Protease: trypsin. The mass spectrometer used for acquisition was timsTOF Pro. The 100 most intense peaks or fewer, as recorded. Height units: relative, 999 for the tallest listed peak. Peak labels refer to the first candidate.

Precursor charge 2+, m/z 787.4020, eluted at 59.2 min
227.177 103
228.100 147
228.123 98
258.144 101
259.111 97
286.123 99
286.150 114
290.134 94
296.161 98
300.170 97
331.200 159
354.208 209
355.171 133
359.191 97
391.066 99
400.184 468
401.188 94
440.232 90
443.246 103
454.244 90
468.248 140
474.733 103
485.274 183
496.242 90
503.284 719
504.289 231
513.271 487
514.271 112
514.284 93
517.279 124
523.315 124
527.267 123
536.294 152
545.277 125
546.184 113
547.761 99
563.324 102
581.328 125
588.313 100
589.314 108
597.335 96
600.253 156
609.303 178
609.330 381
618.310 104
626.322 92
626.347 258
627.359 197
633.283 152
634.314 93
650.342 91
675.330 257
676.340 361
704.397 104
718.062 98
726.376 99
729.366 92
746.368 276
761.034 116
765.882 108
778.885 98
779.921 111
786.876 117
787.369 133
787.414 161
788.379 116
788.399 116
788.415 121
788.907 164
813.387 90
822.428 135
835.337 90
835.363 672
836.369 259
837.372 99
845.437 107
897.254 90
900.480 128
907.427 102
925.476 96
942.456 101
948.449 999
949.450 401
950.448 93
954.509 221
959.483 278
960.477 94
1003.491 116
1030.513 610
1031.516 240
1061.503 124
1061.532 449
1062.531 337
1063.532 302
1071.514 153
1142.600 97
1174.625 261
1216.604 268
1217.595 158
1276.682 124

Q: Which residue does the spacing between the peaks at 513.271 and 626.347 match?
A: That is a gap of 113.076, so it matches leucine or isoleucine (L/I) (residue mass 113.084).

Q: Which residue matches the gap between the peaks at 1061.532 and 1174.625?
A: The interval measures 113.093 and matches leucine or isoleucine (L/I), residue mass 113.084.

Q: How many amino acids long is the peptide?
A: Peptide length = 15 residues.

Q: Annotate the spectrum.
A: {"503.284": "y5", "618.310": "y6", "675.330": "y7", "835.363": "y8", "948.449": "y9", "474.733": "y9++", "1061.532": "y10", "1174.625": "y11", "400.184": "b4", "513.271": "b5", "626.347": "b6", "1071.514": "b10", "485.274": "y5-H2O", "496.242": "b5-NH3", "609.330": "b6-NH3", "258.144": "a3", "778.885": "precursor-NH3++", "401.188": "b4 M+1", "504.289": "y5 M+1", "514.271": "b5 M+1", "836.369": "y8 M+1", "837.372": "y8 M+2", "949.450": "y9 M+1", "950.448": "y9 M+2", "1062.531": "y10 M+1", "1063.532": "y10 M+2"}

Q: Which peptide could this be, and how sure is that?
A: GDINLLLC[+57.0215]GDPSTAK 99%

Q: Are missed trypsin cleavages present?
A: None were missed.

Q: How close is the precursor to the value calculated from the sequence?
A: Theory gives m/z 787.3982; the error is then +4.9 ppm.

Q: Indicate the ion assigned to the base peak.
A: The identity of the m/z 948.449 peak is y9: the last 9 residues (LCGDPSTAK), charge 1+.

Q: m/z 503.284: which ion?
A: m/z 503.284 corresponds to y5, i.e. the last 5 residues (PSTAK), charge 1+.